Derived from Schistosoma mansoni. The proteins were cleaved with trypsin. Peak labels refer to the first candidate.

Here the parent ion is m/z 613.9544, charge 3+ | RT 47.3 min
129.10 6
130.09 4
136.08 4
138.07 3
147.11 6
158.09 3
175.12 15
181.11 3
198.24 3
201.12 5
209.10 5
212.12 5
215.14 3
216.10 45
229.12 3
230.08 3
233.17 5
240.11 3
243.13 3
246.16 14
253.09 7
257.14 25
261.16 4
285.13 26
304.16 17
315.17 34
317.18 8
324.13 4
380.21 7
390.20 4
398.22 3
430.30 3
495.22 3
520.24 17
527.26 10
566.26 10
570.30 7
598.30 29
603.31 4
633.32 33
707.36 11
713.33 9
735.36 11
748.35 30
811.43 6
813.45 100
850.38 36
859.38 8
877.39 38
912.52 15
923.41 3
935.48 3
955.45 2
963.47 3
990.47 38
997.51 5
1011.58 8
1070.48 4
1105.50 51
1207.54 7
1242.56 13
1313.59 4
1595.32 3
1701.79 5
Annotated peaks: 175.12 is y1 +R, 304.16 is y2 +E, 520.24 is y4 +SE, 633.32 is y5 +I, 748.35 is y6 +D, 877.39 is y7 +E, 990.47 is y8 +L, 1105.50 is y9 +D, 1242.56 is y10 +H, 1313.59 is y11 +A, 285.13 is b2 +HF, 398.22 is b3 +L, 527.26 is b4 +E, 598.30 is b5 +A, 735.36 is b6 +H, 850.38 is b7 +D, 963.47 is b8 +L, 1207.54 is b10 +ED, 158.09 is y1-NH3, 859.38 is y7-H2O, 380.21 is b3-H2O, 257.14 is a2, 570.30 is a5, 707.36 is a6, 935.48 is a8, 181.11 is internal AH-CO, 201.12 is internal IS, 209.10 is internal AH, 215.14 is internal LE-CO, 229.12 is internal DL, 233.17 is internal FL-CO, 243.13 is internal LE, 253.09 is internal HD, 261.16 is internal FL, 324.13 is internal AHD, 390.20 is internal FLE, 495.22 is internal HDLE
Rank 1: HFLEAHDLEDISEER
Conf.: secure, 99%
Elemental formula: C79H118N22O29
Calculated mass: 1838.8435 Da
Intensity explained: 61%
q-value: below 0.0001
Protein match: Putative actin-depolymerizing factor (G4VGX1)
Protein positions: 115-129
Measured neutral mass: 1838.841 Da
Another precursor seems to contribute: TNVVPIIEDAR, 2+, precursor 613.84. Ions: 216.10 is b2, 246.16 is y2, 315.17 is b3, 603.31 is y5, 813.45 is y7, 912.52 is y8, 1011.58 is y9